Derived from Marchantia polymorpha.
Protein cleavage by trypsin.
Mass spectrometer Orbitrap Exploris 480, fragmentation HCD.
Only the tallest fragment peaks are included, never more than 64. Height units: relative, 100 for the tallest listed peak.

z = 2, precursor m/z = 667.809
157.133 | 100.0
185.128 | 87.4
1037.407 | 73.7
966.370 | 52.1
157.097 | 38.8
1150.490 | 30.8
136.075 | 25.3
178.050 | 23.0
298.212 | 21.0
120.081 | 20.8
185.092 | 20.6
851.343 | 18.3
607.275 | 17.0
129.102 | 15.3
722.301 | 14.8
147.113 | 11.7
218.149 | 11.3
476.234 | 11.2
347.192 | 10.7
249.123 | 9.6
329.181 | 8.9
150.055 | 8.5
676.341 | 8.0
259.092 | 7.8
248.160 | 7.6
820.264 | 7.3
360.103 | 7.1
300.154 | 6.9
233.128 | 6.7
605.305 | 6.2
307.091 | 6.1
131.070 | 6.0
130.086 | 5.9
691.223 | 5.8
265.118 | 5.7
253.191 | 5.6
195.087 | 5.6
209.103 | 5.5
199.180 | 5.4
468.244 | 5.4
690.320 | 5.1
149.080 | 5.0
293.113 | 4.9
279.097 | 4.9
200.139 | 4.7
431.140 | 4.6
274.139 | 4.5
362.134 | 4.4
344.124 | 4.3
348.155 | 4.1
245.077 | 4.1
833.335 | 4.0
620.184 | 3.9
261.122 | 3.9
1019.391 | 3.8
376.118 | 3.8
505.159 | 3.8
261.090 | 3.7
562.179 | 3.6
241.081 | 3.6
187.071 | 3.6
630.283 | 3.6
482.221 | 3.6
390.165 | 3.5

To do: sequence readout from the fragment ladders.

A neutral mass of 1333.603 Da follows from the precursor at m/z 667.809 with charge 2+.

Start at 19.018 (water plus a proton) and follow the y series from the C-terminus:
y1 147.113: +128.095 = K
y2 218.149: +71.036 = A
y3 347.192: +129.043 = E
y4 476.234: +129.042 = E
y5 607.275: +131.041 = M
y6 722.301: +115.026 = D
y7 851.343: +129.042 = E
y8 966.370: +115.027 = D
y9 1037.407: +71.037 = A
y10 1150.490: +113.083 = L/I
Difference between MH+ and the last y ion: 184.12 = a mass that would fit A + L/I

b series | from N-terminus | start H+ (1.007):
b2 185.128: +184.121 = a mass that would fit A + L/I
b3 298.212: +113.084 = L/I

From these steps alone: (184.121 Da)LADEDMEEAK. L stands for leucine or isoleucine, which have the same mass.

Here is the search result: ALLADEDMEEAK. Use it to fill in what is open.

184.121: AL, 184.121 by calculation
The peptide's calculated mass is 1333.607 Da.

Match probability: 99%
Explained peaks: y1+ 147.11, y2+ 218.15, y3+ 347.19, y4+ 476.23, y5+ 607.28, y6+ 722.30, y7+ 851.34, y8+ 966.37, y9+ 1037.41, y10+ 1150.49, b2+ 185.13, b3+ 298.21, y1-H2O+ 129.10, y1-NH3+ 130.09, y2-H2O+ 200.14, y3-H2O+ 329.18, y7-H2O+ 833.34, y9-H2O+ 1019.39, a2+ 157.13, internal AD 187.07, internal EE-H2O 241.08, internal DE 245.08, internal EE 259.09, internal ME 261.09, internal LAD 300.15, internal DED 360.10, internal EDM 376.12, internal ADED 431.14, internal EDME 505.16